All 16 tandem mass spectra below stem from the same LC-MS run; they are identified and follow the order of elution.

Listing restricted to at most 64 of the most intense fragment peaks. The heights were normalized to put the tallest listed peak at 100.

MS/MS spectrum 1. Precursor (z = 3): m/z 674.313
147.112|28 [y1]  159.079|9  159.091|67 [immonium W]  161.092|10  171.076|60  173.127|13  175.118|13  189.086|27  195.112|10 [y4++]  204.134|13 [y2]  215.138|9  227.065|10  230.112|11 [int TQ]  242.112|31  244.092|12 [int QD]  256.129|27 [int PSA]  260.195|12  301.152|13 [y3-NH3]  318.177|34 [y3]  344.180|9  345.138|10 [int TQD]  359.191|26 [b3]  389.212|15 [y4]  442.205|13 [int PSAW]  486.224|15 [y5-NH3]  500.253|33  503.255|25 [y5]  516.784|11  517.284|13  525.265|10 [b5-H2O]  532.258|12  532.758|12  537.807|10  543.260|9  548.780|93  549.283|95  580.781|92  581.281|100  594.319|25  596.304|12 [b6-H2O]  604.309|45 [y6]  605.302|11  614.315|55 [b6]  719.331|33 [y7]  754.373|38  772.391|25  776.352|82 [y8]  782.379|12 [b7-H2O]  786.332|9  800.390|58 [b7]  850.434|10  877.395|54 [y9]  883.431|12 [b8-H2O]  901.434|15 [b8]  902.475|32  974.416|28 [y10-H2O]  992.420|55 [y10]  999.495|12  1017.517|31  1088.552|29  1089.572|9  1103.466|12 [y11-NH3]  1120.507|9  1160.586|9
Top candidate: KTEPSAWTQDTGDTNANGK, probability 99%
Calculated monoisotopic mass: 2019.9134 Da; Share of listed intensity explained: 46%; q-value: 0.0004; Organism: Mus musculus

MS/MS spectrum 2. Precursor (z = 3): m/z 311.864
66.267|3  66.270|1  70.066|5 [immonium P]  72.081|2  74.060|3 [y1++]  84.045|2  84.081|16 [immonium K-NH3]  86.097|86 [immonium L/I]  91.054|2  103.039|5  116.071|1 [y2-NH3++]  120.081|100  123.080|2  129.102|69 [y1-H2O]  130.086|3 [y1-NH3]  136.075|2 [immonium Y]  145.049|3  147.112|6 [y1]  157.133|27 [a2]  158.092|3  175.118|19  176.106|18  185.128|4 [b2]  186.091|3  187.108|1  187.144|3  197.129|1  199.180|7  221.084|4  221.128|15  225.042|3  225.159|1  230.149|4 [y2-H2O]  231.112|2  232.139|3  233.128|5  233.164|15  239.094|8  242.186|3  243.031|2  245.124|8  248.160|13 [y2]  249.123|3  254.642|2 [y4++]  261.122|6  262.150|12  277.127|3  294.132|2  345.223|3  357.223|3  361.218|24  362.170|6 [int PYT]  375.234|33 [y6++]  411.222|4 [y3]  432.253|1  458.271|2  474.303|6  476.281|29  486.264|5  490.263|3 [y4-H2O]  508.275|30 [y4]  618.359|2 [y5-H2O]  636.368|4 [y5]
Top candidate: ALLKPYTK, probability 99%
Calculated monoisotopic mass: 932.5695 Da; Share of listed intensity explained: 48%; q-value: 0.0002; Organism: Mus musculus

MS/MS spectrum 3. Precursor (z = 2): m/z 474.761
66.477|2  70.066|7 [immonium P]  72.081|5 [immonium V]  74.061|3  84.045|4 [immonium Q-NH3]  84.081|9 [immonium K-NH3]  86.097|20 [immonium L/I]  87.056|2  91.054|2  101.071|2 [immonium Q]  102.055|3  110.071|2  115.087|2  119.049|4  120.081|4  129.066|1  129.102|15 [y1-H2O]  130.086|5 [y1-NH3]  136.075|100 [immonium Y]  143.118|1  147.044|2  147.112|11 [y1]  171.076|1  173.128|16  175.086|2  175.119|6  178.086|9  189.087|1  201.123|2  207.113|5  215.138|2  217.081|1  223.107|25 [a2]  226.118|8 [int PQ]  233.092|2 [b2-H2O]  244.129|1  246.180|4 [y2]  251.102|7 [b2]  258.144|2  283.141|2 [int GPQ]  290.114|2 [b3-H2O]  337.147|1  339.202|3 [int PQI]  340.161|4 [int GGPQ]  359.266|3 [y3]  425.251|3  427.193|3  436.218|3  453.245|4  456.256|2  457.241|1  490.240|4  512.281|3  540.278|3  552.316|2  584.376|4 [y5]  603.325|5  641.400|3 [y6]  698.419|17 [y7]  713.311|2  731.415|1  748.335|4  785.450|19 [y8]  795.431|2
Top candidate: YSGGPQIVK, probability 99%
Calculated monoisotopic mass: 947.5076 Da; Share of listed intensity explained: 70%; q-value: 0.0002; Organism: Mus musculus

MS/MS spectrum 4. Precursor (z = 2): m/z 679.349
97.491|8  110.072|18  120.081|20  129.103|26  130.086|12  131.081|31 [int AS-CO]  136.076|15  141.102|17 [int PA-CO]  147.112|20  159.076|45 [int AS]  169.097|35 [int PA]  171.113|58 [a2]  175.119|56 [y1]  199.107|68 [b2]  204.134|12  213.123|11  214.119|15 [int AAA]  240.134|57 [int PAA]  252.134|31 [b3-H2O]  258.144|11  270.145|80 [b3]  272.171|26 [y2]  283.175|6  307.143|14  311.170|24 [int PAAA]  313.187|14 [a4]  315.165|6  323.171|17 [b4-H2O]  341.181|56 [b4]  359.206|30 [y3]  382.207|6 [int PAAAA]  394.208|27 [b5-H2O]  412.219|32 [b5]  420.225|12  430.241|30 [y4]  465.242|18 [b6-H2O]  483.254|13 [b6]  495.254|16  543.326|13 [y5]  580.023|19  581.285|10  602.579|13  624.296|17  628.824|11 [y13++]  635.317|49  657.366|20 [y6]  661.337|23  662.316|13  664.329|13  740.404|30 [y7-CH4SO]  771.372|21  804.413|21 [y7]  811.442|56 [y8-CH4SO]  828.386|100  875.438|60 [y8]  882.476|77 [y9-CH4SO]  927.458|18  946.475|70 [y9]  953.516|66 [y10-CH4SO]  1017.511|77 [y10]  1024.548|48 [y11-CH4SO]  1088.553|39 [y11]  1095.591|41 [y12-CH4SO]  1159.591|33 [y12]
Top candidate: TPAAAAAM(ox)NLASPR, probability 99%
Calculated monoisotopic mass: 1356.6820 Da; Share of listed intensity explained: 74%; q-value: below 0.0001; Organism: Mus musculus

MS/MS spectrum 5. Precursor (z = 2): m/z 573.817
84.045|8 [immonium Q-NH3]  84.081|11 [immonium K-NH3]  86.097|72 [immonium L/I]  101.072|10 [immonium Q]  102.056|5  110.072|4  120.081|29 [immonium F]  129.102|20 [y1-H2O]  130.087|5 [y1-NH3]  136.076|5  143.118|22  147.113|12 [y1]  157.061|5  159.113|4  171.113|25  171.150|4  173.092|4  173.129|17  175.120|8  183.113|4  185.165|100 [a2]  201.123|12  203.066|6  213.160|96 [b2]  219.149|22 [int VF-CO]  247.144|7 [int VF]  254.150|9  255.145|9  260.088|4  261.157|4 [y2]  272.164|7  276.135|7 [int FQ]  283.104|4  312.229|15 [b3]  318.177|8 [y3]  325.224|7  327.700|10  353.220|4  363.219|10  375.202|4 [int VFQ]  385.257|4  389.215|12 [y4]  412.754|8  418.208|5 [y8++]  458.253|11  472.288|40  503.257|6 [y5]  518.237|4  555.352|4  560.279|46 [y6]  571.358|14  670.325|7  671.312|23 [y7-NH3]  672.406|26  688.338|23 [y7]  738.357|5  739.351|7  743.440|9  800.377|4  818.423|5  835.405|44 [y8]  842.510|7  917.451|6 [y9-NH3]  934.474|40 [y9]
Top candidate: LVVFQGNAGNK, probability 99%
Calculated monoisotopic mass: 1145.6193 Da; Share of listed intensity explained: 65%; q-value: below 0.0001; Organism: Mus musculus

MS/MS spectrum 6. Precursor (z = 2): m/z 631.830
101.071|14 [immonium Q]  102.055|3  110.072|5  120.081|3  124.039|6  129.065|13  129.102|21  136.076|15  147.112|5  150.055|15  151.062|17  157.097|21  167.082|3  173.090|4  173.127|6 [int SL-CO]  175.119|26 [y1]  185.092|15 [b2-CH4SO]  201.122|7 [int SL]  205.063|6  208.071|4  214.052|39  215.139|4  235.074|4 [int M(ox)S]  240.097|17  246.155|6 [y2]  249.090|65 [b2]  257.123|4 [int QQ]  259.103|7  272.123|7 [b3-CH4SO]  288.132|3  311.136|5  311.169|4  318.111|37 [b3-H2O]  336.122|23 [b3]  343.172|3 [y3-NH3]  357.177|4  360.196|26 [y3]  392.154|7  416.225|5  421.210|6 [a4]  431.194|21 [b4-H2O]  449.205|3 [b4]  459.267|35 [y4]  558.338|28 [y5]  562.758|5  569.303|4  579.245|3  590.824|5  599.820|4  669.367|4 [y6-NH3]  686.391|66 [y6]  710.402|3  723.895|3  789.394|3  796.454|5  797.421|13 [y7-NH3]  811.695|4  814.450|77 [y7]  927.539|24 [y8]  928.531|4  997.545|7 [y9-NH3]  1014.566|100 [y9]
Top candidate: TM(ox)SLQQVVNAR, probability 99%
Calculated monoisotopic mass: 1261.6449 Da; Share of listed intensity explained: 69%; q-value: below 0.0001; Organism: Mus musculus

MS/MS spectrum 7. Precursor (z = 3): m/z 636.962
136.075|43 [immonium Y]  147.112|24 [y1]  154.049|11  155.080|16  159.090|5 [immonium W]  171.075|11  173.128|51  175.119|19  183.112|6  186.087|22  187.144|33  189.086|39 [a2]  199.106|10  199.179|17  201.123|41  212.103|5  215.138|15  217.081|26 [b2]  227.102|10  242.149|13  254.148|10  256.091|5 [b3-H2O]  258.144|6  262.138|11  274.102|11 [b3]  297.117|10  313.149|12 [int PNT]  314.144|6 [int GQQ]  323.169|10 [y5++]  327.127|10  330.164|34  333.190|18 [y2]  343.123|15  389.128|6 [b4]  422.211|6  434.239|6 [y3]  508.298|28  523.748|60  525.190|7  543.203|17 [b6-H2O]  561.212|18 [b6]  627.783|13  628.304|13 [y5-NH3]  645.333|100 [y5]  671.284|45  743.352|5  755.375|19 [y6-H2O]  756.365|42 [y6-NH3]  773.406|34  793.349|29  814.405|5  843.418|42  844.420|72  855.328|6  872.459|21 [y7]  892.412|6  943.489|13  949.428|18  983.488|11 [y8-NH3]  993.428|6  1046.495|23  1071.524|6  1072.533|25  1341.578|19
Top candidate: SEGDTAYGQQVQPNTWK, probability 99%
Calculated monoisotopic mass: 1907.8650 Da; Share of listed intensity explained: 35%; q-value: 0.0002; Organism: Mus musculus

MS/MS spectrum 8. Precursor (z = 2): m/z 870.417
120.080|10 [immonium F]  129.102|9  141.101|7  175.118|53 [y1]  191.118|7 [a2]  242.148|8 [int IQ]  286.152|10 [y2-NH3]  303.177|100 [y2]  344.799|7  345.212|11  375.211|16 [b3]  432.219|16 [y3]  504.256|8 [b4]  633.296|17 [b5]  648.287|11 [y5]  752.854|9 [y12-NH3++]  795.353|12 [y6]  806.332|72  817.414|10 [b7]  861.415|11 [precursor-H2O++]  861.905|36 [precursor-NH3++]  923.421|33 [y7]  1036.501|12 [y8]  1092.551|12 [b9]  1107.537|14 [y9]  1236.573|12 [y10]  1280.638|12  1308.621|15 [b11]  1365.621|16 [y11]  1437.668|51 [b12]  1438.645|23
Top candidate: AFREEAIQFSEEQR, probability 99%
Calculated monoisotopic mass: 1738.8275 Da; Share of listed intensity explained: 78%; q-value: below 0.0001; Organism: Mus musculus

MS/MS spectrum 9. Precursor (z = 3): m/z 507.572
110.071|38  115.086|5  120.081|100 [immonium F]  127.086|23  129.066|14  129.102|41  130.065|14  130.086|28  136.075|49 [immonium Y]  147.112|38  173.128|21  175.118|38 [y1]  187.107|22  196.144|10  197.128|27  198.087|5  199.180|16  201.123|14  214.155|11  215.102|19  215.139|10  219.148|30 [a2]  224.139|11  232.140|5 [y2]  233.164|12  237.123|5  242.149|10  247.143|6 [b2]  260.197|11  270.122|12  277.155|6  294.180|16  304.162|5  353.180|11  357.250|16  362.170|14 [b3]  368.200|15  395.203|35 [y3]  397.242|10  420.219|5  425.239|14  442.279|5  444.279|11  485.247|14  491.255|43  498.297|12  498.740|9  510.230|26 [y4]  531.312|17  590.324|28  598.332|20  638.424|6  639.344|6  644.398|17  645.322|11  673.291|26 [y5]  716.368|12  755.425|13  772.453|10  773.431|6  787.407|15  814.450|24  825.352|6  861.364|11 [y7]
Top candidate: FVDVAQSTYDYGR, probability 99%
Calculated monoisotopic mass: 1519.6943 Da; Share of listed intensity explained: 30%; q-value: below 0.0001; Organism: Mus musculus
Likely co-fragmented peptide: QLQLSSPLK (2+, m/z 507.30): y1 147.112, b2 242.149, y2 260.197, y3 357.250, y4 444.279, y5 531.312, y6 644.398, y7 772.453

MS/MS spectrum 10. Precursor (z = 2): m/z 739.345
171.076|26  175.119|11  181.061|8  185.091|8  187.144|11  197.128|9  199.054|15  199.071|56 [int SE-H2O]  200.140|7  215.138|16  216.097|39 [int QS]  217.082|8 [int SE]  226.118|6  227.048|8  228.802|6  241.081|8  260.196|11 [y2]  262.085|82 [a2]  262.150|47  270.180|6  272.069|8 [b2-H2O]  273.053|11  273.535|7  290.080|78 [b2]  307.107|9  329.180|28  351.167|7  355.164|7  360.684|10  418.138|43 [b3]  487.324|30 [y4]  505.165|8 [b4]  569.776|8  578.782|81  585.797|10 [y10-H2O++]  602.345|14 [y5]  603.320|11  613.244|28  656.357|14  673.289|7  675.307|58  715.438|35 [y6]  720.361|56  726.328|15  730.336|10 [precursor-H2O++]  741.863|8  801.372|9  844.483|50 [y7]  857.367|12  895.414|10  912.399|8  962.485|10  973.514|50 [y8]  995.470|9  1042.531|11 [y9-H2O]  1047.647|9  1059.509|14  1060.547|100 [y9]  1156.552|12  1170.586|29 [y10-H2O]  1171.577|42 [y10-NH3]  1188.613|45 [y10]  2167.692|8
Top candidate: C(cam)EQSEELDNLIK, probability 99%
Calculated monoisotopic mass: 1476.6766 Da; Share of listed intensity explained: 53%; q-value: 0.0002; Organism: Mus musculus

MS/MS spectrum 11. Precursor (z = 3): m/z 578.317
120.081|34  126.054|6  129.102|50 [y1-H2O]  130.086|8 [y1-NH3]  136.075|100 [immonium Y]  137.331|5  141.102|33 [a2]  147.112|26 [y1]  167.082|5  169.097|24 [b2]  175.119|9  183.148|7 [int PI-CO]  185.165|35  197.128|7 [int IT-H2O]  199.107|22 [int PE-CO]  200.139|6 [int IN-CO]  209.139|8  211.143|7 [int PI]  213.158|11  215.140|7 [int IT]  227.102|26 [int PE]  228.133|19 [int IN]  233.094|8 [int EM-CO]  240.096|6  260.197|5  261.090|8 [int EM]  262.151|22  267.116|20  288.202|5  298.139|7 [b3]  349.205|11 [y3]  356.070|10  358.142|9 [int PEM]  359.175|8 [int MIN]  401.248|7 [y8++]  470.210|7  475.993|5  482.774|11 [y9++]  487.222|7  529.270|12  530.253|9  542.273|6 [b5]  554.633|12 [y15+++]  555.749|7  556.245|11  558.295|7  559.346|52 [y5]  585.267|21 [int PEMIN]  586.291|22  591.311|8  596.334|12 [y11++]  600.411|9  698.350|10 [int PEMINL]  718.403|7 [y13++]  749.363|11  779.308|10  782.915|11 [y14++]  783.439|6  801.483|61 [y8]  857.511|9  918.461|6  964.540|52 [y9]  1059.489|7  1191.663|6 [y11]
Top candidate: APEMINLYGGKPITTK, probability 99%
Calculated monoisotopic mass: 1731.9229 Da; Share of listed intensity explained: 66%; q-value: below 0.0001; Organism: Mus musculus
Likely co-fragmented peptide: NRDTVYEEQINILK (3+, m/z 578.97): y2 260.197, b4 487.222, b5 586.291, y5 600.411, y7 857.511

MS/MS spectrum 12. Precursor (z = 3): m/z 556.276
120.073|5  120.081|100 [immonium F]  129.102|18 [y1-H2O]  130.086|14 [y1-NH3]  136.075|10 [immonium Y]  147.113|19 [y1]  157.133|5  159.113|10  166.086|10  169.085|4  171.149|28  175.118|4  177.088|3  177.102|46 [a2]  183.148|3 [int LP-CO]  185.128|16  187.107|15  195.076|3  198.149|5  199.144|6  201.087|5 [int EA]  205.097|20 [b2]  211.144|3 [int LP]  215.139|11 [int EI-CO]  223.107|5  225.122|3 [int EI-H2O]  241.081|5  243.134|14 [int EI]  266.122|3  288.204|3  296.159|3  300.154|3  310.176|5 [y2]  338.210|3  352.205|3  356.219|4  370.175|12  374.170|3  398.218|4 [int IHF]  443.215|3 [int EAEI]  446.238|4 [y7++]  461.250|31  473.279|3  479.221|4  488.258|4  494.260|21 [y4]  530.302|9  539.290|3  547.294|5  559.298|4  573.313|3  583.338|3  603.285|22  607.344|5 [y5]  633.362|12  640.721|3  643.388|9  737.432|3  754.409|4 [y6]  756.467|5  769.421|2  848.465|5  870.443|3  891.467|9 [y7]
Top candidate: GFEEAEIHFLPSYK, probability 99%
Calculated monoisotopic mass: 1665.8039 Da; Share of listed intensity explained: 52%; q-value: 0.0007; Organism: Mus musculus

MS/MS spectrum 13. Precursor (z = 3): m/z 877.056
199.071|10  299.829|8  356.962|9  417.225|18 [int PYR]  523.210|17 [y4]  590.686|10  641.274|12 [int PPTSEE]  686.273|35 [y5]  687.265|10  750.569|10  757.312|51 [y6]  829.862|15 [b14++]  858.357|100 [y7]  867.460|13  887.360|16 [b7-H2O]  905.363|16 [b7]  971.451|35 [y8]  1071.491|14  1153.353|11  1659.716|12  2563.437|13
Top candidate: EDEDPYRPPTSEELLTAYGC(cam)MR, probability 90%
Calculated monoisotopic mass: 2628.1472 Da; Share of listed intensity explained: 72%; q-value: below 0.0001; Organism: Mus musculus

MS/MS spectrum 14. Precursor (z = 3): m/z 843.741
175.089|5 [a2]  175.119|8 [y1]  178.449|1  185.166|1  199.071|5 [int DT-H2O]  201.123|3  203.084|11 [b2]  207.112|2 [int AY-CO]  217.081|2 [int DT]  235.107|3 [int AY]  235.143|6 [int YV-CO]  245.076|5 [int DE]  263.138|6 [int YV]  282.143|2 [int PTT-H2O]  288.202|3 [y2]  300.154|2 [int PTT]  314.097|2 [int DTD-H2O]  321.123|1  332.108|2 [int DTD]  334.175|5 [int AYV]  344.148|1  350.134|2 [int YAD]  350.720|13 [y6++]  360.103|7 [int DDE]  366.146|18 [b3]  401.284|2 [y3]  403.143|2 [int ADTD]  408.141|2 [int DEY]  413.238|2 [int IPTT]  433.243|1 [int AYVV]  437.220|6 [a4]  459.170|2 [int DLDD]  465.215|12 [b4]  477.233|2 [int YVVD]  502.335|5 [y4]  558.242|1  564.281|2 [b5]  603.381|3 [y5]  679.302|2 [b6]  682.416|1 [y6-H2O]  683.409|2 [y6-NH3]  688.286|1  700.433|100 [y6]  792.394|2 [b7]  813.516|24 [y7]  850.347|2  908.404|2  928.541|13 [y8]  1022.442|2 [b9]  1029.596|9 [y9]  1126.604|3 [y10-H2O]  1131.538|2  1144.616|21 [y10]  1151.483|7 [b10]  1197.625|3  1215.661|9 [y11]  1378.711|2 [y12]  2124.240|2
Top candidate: MAYVVDLDDEYADTDIPTTLIR, probability 99%
Calculated monoisotopic mass: 2528.1992 Da; Share of listed intensity explained: 95%; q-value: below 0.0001; Organism: Mus musculus

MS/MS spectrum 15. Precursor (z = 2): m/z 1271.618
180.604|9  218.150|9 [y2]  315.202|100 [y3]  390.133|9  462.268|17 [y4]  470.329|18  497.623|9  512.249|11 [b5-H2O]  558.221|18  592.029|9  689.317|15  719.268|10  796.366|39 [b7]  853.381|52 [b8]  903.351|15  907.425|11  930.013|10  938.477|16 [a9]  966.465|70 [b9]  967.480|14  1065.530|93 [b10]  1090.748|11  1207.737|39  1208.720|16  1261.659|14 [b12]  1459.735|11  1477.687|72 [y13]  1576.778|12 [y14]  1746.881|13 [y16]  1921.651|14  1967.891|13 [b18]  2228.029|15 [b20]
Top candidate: (pyro)-QFASLEHGIVPVTSDC(cam)QDLFPAK, probability 90%
Calculated monoisotopic mass: 2541.2210 Da; Share of listed intensity explained: 70%; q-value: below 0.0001; Organism: Mus musculus

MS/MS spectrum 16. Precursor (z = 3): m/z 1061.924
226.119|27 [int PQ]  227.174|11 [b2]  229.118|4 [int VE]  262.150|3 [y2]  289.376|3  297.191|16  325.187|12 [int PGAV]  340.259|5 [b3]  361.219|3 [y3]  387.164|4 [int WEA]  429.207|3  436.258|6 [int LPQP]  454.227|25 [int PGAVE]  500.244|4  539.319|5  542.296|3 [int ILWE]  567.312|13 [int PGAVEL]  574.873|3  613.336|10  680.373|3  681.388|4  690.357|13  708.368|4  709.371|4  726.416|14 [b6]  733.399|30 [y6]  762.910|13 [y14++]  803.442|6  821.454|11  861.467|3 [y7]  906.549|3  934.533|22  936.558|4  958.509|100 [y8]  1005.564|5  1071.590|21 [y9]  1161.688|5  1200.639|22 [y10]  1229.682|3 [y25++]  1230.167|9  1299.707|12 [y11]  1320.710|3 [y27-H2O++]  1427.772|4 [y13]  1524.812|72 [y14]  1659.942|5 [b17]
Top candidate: LILWEAPPLGAGGGTLLPGAVELPQPQFVSR, probability 90%
Calculated monoisotopic mass: 3182.7492 Da; Share of listed intensity explained: 75%; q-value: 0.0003; Organism: Mus musculus

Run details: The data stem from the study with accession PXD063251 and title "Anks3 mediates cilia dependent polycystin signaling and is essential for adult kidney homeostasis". Source organism: Mus musculus. Conditions of this sample: strain: Pkd1 flox/flox; Pax8rtTA; TetOCre; material: primary kidney cell culture; extract: anti-Anks3 immunoprecipitate, 75 kDa gel band. The digestion used trypsin. Recorded on Q Exactive Plus.